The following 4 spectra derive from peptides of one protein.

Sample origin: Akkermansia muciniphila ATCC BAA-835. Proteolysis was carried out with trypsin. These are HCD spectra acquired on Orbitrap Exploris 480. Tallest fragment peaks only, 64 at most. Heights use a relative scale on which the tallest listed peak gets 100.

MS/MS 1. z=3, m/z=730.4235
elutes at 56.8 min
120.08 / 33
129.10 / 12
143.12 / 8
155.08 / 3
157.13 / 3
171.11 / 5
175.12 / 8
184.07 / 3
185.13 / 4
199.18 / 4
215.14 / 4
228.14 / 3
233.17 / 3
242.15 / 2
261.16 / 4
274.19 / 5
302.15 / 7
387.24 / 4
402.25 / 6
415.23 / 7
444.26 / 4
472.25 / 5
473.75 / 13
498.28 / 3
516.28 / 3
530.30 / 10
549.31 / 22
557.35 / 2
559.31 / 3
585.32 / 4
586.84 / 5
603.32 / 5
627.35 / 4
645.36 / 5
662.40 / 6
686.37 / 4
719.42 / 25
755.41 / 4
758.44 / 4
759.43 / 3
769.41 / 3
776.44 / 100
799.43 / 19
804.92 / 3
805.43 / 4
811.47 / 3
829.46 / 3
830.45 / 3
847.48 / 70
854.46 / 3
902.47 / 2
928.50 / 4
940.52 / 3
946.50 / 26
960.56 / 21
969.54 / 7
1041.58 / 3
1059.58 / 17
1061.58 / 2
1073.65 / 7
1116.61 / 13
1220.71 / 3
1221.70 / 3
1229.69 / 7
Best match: GLPGFITSPVFLLAGGLFQVR
Conf.: 0.99
Ion assignments:
120.08 imm F
143.12 a2
155.08 PG internal
157.13 LA-28 internal
171.11 b2
175.12 y1
185.13 LA internal
215.14 IT internal
228.14 QV internal
233.17 FI-28 internal
242.15 LAG internal
261.16 FI internal
274.19 y2
302.15 PGF internal
402.25 y3
415.23 LPGF internal
444.26 a5
472.25 b5
516.28 PGFIT internal
549.31 y4
603.32 PGFITS internal
662.40 y5
719.42 y6
755.41 b8-18
776.44 y7
830.45 y8-17
847.48 y8
960.56 y9
969.54 b10
1073.65 y10
1116.61 b11
1220.71 y11
1229.69 b12

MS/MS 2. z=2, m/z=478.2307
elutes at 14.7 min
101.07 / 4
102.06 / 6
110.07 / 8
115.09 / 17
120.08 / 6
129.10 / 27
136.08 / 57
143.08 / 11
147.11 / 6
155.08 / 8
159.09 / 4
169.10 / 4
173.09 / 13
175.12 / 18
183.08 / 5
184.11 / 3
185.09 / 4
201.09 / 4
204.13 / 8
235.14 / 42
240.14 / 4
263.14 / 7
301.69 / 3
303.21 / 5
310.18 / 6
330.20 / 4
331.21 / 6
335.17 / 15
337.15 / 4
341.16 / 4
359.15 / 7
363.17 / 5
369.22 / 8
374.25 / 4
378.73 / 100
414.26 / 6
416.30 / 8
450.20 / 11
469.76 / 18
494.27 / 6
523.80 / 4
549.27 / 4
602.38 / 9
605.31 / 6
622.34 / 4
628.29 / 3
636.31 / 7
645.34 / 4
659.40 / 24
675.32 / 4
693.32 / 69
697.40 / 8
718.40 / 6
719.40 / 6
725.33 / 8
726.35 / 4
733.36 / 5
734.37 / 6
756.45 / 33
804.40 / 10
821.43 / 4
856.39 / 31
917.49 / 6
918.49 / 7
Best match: VYGSVDMGK
Conf.: 0.99
Ion assignments:
129.10 y1-18
136.08 imm Y
147.11 y1
204.13 y2
235.14 a2
263.14 b2
335.17 y3
359.15 GSVD internal
450.20 y4
549.27 y5
636.31 y6
675.32 y7-18
693.32 y7
856.39 y8
Another precursor seems to contribute: EAPGWIKR, charge 2, m/z 478.77; its peaks: y1 175.12, b2 201.09, y2 303.21, y3 416.30, y4 602.38, y5 659.40, y6 756.45

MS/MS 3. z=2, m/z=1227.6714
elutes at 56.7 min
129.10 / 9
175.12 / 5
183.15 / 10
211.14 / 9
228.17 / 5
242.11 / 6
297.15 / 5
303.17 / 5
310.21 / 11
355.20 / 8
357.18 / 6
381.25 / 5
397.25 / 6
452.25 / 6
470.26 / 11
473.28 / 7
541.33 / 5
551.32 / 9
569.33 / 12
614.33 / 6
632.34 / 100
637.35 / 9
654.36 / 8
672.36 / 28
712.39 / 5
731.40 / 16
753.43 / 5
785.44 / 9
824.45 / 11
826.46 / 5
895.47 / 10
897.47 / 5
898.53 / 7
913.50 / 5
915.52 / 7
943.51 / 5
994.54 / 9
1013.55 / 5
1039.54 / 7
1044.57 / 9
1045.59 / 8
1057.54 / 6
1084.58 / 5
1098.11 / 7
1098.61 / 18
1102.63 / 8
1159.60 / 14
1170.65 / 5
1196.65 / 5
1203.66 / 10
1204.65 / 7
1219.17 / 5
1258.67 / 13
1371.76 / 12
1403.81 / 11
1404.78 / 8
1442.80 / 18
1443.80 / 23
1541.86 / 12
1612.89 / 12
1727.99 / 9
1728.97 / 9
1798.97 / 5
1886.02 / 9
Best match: STAPLVSWAVAIVDEALVPKEMK
Conf.: 0.99
Ion assignments:
129.10 y1-18
183.15 PL-28 internal
211.14 PL internal
242.11 b3-18
310.21 PLV internal
355.20 PKE internal
357.18 b4
381.25 APLV internal
452.25 b5-18
470.26 b5
551.32 b6-18
569.33 b6
614.33 y5-18
632.34 y5
654.36 PLVSWA internal
731.40 y6
895.47 b9-18
915.52 y8
943.51 y17^2
994.54 b10-18
1044.57 y9
1098.11 y20^2
1098.61 y20^2+i
1159.60 y10
1196.65 b12
1219.17 precursor-17^2
1258.67 y11
1371.76 y12
1442.80 y13
1443.80 y13+i
1541.86 y14
1612.89 y15
1798.97 y16
1886.02 y17

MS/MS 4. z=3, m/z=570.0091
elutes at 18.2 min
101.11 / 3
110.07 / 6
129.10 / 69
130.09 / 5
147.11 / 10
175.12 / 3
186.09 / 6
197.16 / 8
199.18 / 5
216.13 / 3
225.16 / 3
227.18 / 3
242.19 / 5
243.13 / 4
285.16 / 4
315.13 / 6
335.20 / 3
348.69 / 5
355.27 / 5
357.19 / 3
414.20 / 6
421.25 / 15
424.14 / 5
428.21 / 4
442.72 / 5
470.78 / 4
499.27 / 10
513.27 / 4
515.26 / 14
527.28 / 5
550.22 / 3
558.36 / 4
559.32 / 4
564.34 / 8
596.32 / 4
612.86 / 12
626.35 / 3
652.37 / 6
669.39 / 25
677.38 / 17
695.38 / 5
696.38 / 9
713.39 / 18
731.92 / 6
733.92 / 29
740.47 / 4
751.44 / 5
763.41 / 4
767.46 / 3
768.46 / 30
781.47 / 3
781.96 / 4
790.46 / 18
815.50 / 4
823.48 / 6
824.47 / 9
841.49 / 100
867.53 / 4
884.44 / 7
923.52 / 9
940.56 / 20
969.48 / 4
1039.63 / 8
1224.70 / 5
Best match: KLIEGQVVPERVNVK
Conf.: 0.99
Ion assignments:
101.11 a1
129.10 y1-18
130.09 y1-17
147.11 y1
186.09 GQ internal
199.18 LI-28 internal
225.16 b2-17
227.18 LI internal
242.19 b2
243.13 IE internal
285.16 GQV internal
315.13 EGQ internal
335.20 b6^2
355.27 b3
414.20 EGQV internal
421.25 y7^2
428.21 IEGQ internal
470.78 y8^2
564.34 precursor-17^3
596.32 PERVN internal
612.86 y11^2
652.37 b6-17
669.39 b6
677.38 y12^2
695.38 PERVNV internal
731.92 b13^2
733.92 y13^2
740.47 a7
751.44 b7-17
768.46 b7
790.46 y14^2
823.48 y7-18
824.47 y7-17
841.49 y7
867.53 b8
923.52 y8-17
940.56 y8
1039.63 y9
1224.70 y11

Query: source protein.
Uncharacterized protein (Amuc_1828, B2UN35).

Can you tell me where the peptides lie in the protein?
KLIEGQVVPERVNVK (99-113), STAPLVSWAVAIVDEALVPKEMK (290-312), VYGSVDMGK (435-443), GLPGFITSPVFLLAGGLFQVR (1001-1021).

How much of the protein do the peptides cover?
Covered: 68 of 1053 residues = 6%.